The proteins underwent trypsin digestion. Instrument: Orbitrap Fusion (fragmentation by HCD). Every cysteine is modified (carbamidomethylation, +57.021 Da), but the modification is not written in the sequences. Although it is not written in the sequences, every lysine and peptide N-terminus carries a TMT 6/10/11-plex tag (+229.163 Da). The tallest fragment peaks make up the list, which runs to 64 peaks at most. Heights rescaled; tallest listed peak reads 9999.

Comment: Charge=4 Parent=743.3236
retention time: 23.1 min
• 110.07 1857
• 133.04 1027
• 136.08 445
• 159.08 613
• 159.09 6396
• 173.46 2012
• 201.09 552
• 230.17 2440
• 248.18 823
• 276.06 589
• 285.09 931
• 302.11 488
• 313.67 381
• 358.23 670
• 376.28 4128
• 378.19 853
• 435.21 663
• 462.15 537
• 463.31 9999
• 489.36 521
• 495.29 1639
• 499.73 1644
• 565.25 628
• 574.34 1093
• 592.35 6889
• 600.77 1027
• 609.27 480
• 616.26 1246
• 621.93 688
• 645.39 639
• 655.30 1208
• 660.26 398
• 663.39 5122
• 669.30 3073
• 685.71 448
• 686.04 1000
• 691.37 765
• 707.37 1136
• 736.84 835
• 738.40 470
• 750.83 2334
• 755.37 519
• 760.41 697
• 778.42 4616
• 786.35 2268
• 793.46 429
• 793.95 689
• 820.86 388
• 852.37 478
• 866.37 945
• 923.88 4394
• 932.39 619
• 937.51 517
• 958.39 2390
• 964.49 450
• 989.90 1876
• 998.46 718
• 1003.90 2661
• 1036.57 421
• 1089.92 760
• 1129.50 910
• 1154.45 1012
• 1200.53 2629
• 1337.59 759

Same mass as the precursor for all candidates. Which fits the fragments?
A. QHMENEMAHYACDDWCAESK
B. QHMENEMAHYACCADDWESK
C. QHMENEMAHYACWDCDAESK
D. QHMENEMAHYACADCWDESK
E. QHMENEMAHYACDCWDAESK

Selected: E, QHMENEMAHYACDCWDAESK. Matching the b and y ions to the spectrum gives 24 for A, 21 for B, 23 for C, 21 for D and 27 for E.

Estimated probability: 0.99
Explained peaks: 110.07 imm. H, 133.04 imm. C(cam), 136.08 imm. Y, 159.09 imm. W, 201.09 internal AE, 230.17 tag ion, 276.06 internal CD, 302.11 internal WD, 313.67 b3(2+), 358.23 b1, 376.28 y1, 378.19 b4(2+), 435.21 b5(2+), 462.15 internal DCW, 463.31 y2, 495.29 b2, 499.73 b6(2+), 565.25 b7(2+), 574.34 y3-H2O, 592.35 y3, 600.77 b8(2+), 616.26 b13(3+), 663.39 y4, 669.30 b9(2+), 750.83 b10(2+), 755.37 b4, 760.41 y5-H2O, 778.42 y5, 786.35 b11(2+), 866.37 b12(2+), 923.88 b13(2+), 964.49 y6, 998.46 b6, 1003.90 b14(2+), 1129.50 b7, 1154.45 b16(2+), 1200.53 b8, 1337.59 b9